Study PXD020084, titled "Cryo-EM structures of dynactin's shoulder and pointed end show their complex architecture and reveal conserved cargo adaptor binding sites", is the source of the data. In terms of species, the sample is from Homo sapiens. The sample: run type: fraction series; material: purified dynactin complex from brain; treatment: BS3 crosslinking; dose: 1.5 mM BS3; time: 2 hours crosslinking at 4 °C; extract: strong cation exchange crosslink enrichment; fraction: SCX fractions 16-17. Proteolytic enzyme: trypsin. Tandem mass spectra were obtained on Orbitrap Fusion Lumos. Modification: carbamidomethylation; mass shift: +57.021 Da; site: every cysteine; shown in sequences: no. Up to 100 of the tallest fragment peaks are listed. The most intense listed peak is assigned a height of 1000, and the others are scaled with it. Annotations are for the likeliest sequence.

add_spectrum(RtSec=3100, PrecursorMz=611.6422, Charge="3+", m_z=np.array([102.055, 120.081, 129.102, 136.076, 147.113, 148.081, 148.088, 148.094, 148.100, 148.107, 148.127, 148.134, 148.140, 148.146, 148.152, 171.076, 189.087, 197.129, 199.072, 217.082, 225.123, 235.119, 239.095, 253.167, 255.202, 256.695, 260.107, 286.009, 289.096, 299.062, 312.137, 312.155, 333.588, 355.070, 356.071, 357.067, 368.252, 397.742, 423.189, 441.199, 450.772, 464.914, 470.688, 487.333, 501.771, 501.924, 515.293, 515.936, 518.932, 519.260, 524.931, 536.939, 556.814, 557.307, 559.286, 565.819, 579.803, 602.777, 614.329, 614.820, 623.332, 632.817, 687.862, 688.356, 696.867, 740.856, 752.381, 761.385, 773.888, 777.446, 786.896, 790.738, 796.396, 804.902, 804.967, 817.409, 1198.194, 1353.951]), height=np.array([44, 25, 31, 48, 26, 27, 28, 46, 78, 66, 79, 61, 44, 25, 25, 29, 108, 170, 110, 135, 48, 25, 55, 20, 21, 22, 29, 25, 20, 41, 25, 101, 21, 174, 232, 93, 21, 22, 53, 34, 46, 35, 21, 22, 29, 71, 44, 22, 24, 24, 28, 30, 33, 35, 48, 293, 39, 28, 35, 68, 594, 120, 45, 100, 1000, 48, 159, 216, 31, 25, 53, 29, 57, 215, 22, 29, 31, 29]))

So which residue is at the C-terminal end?
Residue: lysine (K).

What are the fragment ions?
- y11(2+), 696.867
- y10(2+), 623.332
- y9(2+), 565.819
- y12(2+), 761.385
- y13(2+), 804.902
- a2, 197.129
- y12-18(2+), 752.381
- int(SE), 217.082
- int(SE-18), 199.072
- int(SE-28), 189.087
- b3, 312.155
- y11-17(2+), 688.356
- y10-17(2+), 614.820
- y13-17(2+), 796.396
- b4-18, 423.189
- b2, 225.123
- y7(2+), 450.772
- y11-18(2+), 687.862
- y8(2+), 515.293
- imm E, 102.055
- y10-18(2+), 614.329
- y9-17(2+), 557.307
- b4, 441.199
- y9-18(2+), 556.814
- y1-18, 129.102
- y13(3+), 536.939
- y1, 147.113
- imm F, 120.081
- y4, 487.333

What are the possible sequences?
[Gln->pyro-Glu]-QLSEFDTEREQLRAK
Reliability: 99%
Could also be: none in contention